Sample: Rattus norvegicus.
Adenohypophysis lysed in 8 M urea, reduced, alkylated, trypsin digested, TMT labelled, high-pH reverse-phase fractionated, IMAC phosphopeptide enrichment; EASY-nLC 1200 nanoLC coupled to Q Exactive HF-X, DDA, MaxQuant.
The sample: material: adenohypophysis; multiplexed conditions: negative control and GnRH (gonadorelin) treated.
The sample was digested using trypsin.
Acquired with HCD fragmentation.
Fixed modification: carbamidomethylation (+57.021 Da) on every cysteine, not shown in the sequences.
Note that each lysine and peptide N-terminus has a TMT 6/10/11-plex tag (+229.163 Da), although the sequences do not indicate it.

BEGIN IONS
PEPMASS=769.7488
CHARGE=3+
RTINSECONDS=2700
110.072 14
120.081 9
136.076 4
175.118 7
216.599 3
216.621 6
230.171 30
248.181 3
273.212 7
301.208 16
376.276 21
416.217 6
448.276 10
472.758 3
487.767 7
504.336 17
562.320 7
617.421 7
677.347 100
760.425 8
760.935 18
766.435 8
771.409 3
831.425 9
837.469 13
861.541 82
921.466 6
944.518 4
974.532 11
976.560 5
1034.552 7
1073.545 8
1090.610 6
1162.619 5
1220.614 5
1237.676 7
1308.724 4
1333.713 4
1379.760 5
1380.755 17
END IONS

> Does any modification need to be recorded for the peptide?
No, none to report.

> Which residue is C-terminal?
That is arginine (R).

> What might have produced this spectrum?
ECLQALEFLHANQVIHR
Estimated confidence: 99%
Next best: -

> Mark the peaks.
H immonium at 110.072, F immonium at 120.081, y(1) at 175.118, intact tag at 230.171, y(8)²⁺ at 487.767, y(6) at 766.435, b(11)²⁺ at 771.409, b(5) at 831.425, y(7) at 837.469, b(6) at 944.518, y(8) at 974.532, b(7) at 1073.545, b(8) at 1220.614, b(9) at 1333.713